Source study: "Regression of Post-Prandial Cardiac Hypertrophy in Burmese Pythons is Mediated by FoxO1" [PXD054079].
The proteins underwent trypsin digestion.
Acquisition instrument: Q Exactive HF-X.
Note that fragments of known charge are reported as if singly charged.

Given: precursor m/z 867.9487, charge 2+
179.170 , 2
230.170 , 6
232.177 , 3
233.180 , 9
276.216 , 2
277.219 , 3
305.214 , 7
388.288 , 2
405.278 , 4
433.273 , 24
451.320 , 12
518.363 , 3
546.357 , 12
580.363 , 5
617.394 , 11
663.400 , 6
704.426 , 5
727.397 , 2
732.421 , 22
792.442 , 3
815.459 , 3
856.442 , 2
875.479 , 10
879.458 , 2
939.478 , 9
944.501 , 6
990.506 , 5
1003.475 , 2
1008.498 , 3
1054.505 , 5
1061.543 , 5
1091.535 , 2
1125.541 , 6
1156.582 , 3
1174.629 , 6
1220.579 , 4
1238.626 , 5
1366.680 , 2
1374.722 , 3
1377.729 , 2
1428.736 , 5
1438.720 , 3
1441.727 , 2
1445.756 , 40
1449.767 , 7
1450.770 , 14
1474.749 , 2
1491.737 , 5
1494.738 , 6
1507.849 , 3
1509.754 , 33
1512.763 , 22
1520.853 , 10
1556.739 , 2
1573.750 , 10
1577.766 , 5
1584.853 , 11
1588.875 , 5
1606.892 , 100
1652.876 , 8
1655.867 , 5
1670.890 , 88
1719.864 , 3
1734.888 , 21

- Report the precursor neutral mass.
  1733.883 Da, where the mass equals 2 times (m/z − 1.00728).

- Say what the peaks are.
  451.32: y1 +K[TMTpro], 580.36: y2 +E, 727.40: y3 +M[Oxidation], 856.44: y4 +E, 1003.48: y5 +M[Oxidation], 433.27: b1 +[TMTpro]-Q, 546.36: b2 +L, 617.39: b3 +A, 732.42: b4 +D, 879.46: b5 +M[Oxidation], 1008.50: b6 +E, 663.40: y3-CH4SO, 792.44: y4-CH4SO, 939.48: y5-CH4SO, 1054.51: y6-CH4SO, 1125.54: y7-CH4SO, 1238.63: y8-CH4SO, 815.46: b5-CH4SO, 944.50: b6-CH4SO, 1091.54: b7-CH4SO, 1220.58: b8-CH4SO, 405.28: a1, 518.36: a2, 704.43: a4, 1734.89: precursor, 305.21: tag ion

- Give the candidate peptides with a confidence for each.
  [TMTpro]-QLADM[Oxidation]EM[Oxidation]EK[TMTpro], 99%